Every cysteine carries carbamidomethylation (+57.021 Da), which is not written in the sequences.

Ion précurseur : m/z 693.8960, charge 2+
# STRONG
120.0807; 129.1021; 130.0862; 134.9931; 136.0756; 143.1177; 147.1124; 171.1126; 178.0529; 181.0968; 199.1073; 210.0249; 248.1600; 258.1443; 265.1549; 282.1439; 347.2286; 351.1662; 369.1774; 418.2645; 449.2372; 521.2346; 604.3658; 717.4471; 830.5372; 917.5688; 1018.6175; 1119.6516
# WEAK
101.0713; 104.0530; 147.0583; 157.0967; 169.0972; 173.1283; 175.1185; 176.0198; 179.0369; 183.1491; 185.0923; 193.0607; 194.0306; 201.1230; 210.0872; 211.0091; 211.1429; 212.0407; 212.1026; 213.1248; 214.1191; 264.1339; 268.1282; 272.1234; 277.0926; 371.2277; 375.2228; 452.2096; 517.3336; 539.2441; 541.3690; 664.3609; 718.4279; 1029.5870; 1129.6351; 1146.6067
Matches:
- (ac)-GAPTTSLISVAVTK (confidence 99%)
PTMs: acetylation on the N-terminus | Chemical formula: C61H107N15O21 | Explained intensity: 41%
Explained peaks:
| m/z | ion |
|---|---|
| 129.1021 | y1-H2O |
| 130.0862 | y1-NH3 |
| 147.1124 | y1 |
| 248.1600 | y2 |
| 258.1443 | int. SVA |
| 268.1282 | b3 |
| 347.2286 | y3 |
| 351.1662 | b4-H2O |
| 369.1774 | b4 |
| 371.2277 | int. ISVA |
| 418.2645 | y4 |
| 452.2096 | b5-H2O |
| 517.3336 | y5 |
| 539.2441 | b6-H2O |
| 604.3658 | y6 |
| 717.4471 | y7 |
| 830.5372 | y8 |
| 917.5688 | y9 |
| 1018.6175 | y10 |
| 1119.6516 | y11 |

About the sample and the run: The sample under study is from Homo sapiens. Sample conditions: run type: fraction series; material: post-mortem brain tissue; clinical group: dementia; fraction: ERLIC fraction 05. Peptides were generated by digestion with trypsin. Spectra were acquired by HCD fragmentation.